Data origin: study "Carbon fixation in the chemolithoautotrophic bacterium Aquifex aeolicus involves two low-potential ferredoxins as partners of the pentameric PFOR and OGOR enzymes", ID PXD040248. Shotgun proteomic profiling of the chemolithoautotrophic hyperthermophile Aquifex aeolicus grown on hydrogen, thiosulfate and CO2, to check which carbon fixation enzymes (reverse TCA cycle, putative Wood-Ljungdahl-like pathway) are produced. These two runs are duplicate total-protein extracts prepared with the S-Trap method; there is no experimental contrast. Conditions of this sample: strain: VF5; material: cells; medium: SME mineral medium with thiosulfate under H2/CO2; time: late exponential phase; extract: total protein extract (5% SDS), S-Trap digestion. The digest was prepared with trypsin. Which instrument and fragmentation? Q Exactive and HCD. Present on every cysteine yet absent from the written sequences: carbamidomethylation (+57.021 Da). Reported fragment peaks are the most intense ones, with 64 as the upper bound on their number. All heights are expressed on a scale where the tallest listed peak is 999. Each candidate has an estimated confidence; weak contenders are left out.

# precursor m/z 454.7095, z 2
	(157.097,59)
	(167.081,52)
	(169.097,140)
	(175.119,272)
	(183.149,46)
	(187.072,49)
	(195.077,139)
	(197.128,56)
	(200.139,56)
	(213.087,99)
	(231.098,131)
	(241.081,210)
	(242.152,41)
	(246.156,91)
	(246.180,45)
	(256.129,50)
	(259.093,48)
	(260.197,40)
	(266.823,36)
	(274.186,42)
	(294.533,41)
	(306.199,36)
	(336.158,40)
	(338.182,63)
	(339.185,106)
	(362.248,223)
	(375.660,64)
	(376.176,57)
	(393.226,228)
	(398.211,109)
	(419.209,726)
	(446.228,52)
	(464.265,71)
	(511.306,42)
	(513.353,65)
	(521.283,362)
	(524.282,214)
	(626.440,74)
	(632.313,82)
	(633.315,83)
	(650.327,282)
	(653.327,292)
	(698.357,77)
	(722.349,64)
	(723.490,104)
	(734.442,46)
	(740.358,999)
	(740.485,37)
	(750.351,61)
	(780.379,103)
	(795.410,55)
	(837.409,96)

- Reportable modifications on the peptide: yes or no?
  None to report.

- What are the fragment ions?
  175.119 y1, 231.098 a2, 241.081 b2-H2O, 246.156 y2, 259.093 b2, 393.226 y3, 464.265 y4, 521.283 y5, 632.313 y6-H2O, 650.327 y6

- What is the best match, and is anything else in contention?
  EEEGAFAR
Est. probability: 0.99
Alternatives: -

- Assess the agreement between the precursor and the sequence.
  m/z (calc) = 454.7091; error = +1.0 ppm.

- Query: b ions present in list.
  b2.